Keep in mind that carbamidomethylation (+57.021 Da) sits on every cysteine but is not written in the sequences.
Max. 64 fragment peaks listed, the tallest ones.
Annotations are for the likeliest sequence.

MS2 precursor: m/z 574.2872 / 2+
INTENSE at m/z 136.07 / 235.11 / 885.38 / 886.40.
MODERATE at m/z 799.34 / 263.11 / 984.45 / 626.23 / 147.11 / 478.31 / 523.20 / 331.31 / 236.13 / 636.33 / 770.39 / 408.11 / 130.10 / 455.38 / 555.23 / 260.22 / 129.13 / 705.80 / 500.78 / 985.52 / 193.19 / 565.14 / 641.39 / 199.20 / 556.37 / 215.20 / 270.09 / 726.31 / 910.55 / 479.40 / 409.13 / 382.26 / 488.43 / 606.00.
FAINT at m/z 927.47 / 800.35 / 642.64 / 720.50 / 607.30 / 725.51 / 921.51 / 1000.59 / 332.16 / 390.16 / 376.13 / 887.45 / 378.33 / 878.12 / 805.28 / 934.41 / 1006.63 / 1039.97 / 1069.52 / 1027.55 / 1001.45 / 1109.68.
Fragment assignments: y1+ +K at 147.11, y2+ +I at 260.22, y3+ +A at 331.31, y4+ +F at 478.31, y5+ +Y at 641.39, y6+ +E at 770.39, y7+ +D at 885.38, y8+ +V at 984.45, b2+ +YV at 263.11, b8+ at 1001.45, y1-H2O+ at 129.13, y1-NH3+ at 130.10, b6-H2O+ at 799.34, a2+ at 235.11, y7+ 13C at 886.40, y8+ 13C at 985.52
Candidate sequences: {"YVDEYFAIK": 0.99}
Precursor mass error: +0.1 ppm | Intensity explained: 50% | Cleavages seen: 8 of 8 | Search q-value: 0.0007 | Source protein: Apolipoprotein Bb, tandem duplicate 1 isoform X1 (apobb.1, A0A8M2B7H0) | Location: 2103-2111 | Species: Danio rerio | Neutral mass: 1146.560 Da | Peptide ends: one end was not made by the enzyme

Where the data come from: organism=Danio rerio. Recorded for this sample: material: extracellular vesicles. Enzyme: trypsin. Fragmentation: HCD; instrument: LTQ Orbitrap. Expect fragment mass errors of up to 0.5 m/z.